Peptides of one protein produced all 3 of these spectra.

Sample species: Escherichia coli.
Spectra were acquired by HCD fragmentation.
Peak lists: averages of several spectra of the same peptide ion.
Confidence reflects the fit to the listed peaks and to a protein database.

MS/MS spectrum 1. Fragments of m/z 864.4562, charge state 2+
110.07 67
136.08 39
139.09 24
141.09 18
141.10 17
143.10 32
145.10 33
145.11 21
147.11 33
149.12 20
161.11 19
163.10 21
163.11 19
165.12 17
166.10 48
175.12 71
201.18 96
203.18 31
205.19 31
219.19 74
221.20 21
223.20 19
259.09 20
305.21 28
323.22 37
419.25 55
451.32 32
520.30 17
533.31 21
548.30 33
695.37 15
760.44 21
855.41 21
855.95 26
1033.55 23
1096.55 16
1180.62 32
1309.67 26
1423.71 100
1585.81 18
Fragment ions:
175.12  y1
305.21  intact tag
419.25  b1
520.30  a2
533.31  y5
548.30  b2
695.37  b3
760.44  y7
855.41  b4
855.95  parent-NH3²⁺
1033.55  y9
1096.55  b6
1180.62  y10
1309.67  y11
ID: [+304.2054]-NEFC[+57.0215]IQVTGTVR (0.99)

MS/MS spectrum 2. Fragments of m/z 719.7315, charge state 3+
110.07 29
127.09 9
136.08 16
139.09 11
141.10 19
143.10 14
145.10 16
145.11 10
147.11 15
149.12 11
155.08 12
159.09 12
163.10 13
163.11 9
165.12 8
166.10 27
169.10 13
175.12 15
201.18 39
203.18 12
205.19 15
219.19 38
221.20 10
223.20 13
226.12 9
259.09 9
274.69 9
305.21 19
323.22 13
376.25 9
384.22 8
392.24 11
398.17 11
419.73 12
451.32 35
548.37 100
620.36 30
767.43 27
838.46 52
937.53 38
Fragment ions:
226.12  internal AGP
274.69  y2²⁺
305.21  intact tag
392.24  b1
398.17  internal PAND
451.32  y1
548.37  y2
620.36  b3
767.43  b4
838.46  b5
937.53  b6
ID: [+304.2054]-SVEFAVFAGPANDPK[+304.2054] (0.99)

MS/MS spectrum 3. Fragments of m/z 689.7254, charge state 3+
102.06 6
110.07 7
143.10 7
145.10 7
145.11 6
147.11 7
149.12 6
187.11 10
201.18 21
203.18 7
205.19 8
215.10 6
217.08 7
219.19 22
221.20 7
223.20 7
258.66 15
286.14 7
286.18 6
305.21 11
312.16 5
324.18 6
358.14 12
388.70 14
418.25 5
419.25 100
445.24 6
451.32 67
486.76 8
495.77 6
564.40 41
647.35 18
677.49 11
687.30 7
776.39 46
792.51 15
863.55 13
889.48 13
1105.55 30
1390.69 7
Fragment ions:
102.06  immonium E
187.11  internal DV-CO
215.10  internal DV
217.08  internal TD
286.14  internal DVA
305.21  intact tag
358.14  internal PME
419.25  b1
451.32  y1
564.40  y2
647.35  b3
677.49  y3
687.30  internal PMELTD
776.39  b4
792.51  y4
863.55  y5
889.48  b5
1105.55  b7
1390.69  b10
ID: [+304.2054]-NPMELTDVADLLK[+304.2054] (0.99)

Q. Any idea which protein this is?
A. Aspartate--tRNA ligase (aspS, P21889).

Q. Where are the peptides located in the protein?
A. NEFCIQVTGTVR (65-76), NPMELTDVADLLK (288-300), SVEFAVFAGPANDPK (301-315).

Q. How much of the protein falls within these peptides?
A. 7% coverage, from 40 of 590 residues.